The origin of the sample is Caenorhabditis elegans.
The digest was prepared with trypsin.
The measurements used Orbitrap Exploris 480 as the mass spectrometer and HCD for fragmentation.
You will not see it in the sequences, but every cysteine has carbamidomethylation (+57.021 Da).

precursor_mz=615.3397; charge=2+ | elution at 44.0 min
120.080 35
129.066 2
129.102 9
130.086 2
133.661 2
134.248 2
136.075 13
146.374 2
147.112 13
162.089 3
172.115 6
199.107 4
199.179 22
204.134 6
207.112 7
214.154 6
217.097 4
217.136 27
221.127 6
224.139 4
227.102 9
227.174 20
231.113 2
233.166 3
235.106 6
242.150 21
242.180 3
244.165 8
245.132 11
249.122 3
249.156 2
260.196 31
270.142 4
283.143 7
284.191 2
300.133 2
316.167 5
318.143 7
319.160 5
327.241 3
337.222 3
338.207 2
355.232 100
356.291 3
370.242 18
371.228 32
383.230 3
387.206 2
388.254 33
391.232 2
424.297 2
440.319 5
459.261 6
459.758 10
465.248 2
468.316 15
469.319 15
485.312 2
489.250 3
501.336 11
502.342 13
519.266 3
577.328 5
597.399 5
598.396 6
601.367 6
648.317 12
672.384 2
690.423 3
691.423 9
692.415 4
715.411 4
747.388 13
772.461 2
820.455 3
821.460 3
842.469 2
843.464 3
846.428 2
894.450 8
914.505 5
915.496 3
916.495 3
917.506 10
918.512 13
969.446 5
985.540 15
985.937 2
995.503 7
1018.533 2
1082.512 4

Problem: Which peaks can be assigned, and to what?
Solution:
| m/z | ion |
|---|---|
| 147.112 | y1 +K |
| 244.165 | y2 +P |
| 391.232 | y3 +F |
| 601.367 | y5 +PL |
| 715.411 | y6 +N |
| 843.464 | y7 +Q |
| 914.505 | y8 +A |
| 985.540 | y9 +A |
| 245.132 | b2 +ML |
| 316.167 | b3 +A |
| 387.206 | b4 +A |
| 129.102 | y1-H2O |
| 130.086 | y1-NH3 |
| 217.136 | a2 |
| 120.080 | F immonium |

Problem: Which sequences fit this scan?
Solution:
#1 MLAAQNPLFPK (confident)

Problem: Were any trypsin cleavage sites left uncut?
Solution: Count: 0.

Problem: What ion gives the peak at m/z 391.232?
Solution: mz=391.232; ion=y3; description=the last 3 residues (FPK), charge 1+

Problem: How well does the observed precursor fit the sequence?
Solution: The m/z should be 615.3392 in theory, so the error is +0.8 ppm.

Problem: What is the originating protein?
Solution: Splicing factor 3B subunit 4 (sap-49, Q09442), residues 194 to 204 (shared; other genes: 1).